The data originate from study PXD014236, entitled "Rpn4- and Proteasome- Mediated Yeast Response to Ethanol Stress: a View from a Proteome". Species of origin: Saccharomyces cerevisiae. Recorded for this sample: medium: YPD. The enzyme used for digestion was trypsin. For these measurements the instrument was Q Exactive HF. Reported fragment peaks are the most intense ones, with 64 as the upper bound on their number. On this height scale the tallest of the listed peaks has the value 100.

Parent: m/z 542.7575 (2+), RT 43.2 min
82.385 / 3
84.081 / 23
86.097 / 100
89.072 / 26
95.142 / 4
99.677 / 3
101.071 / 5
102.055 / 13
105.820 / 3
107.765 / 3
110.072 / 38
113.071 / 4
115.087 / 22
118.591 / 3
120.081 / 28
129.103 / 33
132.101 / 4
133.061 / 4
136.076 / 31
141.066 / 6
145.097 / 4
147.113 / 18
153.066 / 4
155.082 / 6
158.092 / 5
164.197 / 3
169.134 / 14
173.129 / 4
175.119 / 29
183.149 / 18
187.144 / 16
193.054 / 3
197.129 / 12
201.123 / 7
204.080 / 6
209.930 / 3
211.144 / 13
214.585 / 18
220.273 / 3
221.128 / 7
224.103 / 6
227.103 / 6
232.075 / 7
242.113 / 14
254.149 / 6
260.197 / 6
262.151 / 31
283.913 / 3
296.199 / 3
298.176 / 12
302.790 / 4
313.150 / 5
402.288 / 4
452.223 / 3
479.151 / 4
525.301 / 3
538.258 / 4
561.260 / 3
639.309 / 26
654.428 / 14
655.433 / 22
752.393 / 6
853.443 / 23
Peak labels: 175.119 = y1, 262.151 = y2, 538.258 = y4, 639.309 = y5, 752.393 = y6, 853.443 = y7, 232.075 = b2, 158.092 = y1-17, 204.080 = a2, 86.097 = imm. L/I, 102.055 = imm. E, 120.081 = imm. F
ID: AC[Carbamidomethyl]TLTFESR
Reliability: very high, 99%
Mass error: -1.3 ppm
Intensity explained: 36%
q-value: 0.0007
Protein: Vacuolar membrane protease (PFF1, P38244)
Protein's organism: Saccharomyces cerevisiae
Precursor neutral mass: 1083.500 Da
Stretches of unproven order: A1-C2, F6-E7